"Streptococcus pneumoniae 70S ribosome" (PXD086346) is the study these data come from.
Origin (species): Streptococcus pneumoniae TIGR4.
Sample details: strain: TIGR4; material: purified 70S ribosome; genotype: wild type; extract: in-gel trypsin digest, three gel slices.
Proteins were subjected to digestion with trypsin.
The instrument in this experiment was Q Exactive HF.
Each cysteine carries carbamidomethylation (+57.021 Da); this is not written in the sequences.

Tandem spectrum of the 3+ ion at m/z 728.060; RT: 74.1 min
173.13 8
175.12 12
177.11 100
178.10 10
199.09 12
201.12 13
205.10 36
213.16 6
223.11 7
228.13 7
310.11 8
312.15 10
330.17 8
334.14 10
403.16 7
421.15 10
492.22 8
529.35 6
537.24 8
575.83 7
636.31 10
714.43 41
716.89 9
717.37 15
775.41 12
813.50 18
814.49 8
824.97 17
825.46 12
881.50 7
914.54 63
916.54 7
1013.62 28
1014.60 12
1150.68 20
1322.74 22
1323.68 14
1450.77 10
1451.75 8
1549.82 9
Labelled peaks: 175.12 is y1 +R; 529.35 is y4 +QLI; 714.43 is y6 +GQ; 813.50 is y7 +V; 914.54 is y8 +T; 1013.62 is y9 +V; 1150.68 is y10 +H; 575.83 is y10^2; 1450.77 is y13 +QGD; 1549.82 is y14 +V; 775.41 is y14^2; 824.97 is y15^2 +V; 881.50 is y16^2 +L; 205.10 is b2 +GF; 334.14 is b3 +E; 716.89 is y13-H2O^2; 717.37 is y13-NH3^2; 403.16 is b4-H2O; 173.13 is SL-CO internal; 201.12 is SL internal; 213.16 is LV internal; 228.13 is VQ internal; 310.11 is GDH internal; 312.15 is ESL-H2O internal; 330.17 is ESL internal
Candidate: GFESLVVQGDHVTVGQQLIR (prob. 99%)
Molecular formula: C96H156N28O30
Calculated mass: 2181.1542 Da
Matched intensity: 61%
Cleavages seen: 13 of 19
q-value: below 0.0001
From protein: PTS system sucrose-specific EIIBCA component (SP_1884, A0A0H2URK8)
Protein's organism: Streptococcus pneumoniae
Observed mass: 2181.158 Da
Residues whose order the peaks leave open: G1-F2, Q8-D10, G15-Q16, Q17-I19